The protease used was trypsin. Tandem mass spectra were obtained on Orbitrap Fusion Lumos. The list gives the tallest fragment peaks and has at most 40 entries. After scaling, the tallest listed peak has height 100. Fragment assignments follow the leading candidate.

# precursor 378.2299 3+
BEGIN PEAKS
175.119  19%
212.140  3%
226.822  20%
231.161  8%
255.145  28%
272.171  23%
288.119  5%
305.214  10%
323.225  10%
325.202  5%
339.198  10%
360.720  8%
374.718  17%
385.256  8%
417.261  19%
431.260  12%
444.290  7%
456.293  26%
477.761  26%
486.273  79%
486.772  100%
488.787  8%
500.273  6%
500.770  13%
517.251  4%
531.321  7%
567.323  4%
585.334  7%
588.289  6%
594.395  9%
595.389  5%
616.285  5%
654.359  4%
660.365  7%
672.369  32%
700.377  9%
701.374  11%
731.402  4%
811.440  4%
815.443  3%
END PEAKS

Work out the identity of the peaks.
y1 +R: 175.119
y2 +P: 272.171
y3 +I: 385.256
y4 +A: 456.293
y5 +Q(deam): 585.334
y6 +S: 672.369
b1 2+ +(tmtpro)-R: 231.161
b3 2+ +SQ(deam): 339.198
b4 2+ +A: 374.718
b5 2+ +I: 431.260
y2-NH3: 255.145
y6-H2O: 654.359
b2-NH3: 531.321
b3-NH3: 660.365
b4-NH3: 731.402
internal SQ(deam)A: 288.119
whole tag: 305.214

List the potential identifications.
(tmtpro)-RSQ(deam)AIPR
Probability correct: 0.98

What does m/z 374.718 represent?
The ion b4 2+ accounts for m/z 374.718: the first 4 residues (RSQA), charge 2+.

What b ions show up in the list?
b1, b3, b4 and b5.